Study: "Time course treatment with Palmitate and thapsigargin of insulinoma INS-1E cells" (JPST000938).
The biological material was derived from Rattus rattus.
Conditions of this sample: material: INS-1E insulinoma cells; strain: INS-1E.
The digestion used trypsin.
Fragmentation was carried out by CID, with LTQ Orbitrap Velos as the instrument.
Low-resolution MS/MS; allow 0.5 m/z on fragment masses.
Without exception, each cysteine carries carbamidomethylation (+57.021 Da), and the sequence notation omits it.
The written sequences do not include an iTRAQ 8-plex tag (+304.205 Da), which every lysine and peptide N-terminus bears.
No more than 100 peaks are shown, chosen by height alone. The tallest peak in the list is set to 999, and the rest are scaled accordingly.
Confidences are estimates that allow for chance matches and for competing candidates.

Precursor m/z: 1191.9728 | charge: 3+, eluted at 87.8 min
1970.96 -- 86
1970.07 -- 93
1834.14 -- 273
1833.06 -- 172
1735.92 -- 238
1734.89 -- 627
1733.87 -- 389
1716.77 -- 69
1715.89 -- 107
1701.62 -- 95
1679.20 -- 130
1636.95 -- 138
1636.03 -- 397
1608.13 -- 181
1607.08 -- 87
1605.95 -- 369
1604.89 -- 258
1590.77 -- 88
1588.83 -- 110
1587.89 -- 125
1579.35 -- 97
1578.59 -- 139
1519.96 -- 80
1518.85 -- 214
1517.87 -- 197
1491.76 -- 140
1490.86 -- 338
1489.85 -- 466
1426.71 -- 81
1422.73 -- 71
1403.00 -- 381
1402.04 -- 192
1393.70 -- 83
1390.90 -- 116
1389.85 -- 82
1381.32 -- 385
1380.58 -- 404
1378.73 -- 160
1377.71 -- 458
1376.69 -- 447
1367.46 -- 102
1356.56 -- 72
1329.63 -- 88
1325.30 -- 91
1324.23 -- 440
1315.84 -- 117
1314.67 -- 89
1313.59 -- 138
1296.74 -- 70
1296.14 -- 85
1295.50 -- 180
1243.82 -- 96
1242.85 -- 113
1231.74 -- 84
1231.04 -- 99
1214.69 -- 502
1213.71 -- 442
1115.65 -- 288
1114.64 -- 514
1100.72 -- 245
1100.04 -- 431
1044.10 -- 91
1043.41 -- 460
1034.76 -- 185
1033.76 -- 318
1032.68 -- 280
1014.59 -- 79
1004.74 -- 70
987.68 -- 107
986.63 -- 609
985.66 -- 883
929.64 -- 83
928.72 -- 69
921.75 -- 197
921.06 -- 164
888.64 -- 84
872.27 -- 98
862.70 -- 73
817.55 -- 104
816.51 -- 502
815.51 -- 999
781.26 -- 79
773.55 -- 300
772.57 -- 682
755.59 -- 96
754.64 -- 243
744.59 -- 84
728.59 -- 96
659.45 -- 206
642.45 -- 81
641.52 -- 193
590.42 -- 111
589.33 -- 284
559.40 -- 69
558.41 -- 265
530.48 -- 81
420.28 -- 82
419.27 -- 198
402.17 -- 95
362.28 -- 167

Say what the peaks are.
362.28: b1, 419.27: y3, 530.48: a3, 558.41: b3, 559.40: b3 isotope, 589.33: y5, 590.42: y5 isotope, 641.52: b4-H2O, 642.45: b4-H2O isotope, 659.45: b4, 772.57: b5, 773.55: b5 isotope, 815.51: y7, 816.51: y7 isotope, 862.70: b13-H2O++, 921.06: b14++, 928.72: y8, 1004.74: a7, 1014.59: b7-H2O, 1032.68: b7, 1043.41: b16++, 1100.04: b17++, 1114.64: y10, 1115.65: y10 isotope, 1213.71: y11, 1231.04: b19++, 1242.85: b9, 1243.82: b9 isotope, 1295.50: b20++, 1376.69: y12, 1377.71: y12 isotope, 1380.58: b22++, 1389.85: b10, 1402.04: y24++, 1489.85: y13, 1490.86: y13 isotope, 1517.87: b11, 1518.85: b11 isotope, 1578.59: b26++, 1587.89: b12-NH3 or y14-NH3, 1604.89: y14 or b12, 1715.89: y15-H2O, 1716.77: y15-H2O isotope, 1733.87: y15, 1833.06: y16, 1970.07: y17 or b15

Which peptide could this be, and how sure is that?
GPVTIPYPLFQSHVEDLYVEGLPEGIPFR, 0.99

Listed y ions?
y3, y5, y7, y8, y10, y11, y12, y13, y15, y16 and y24.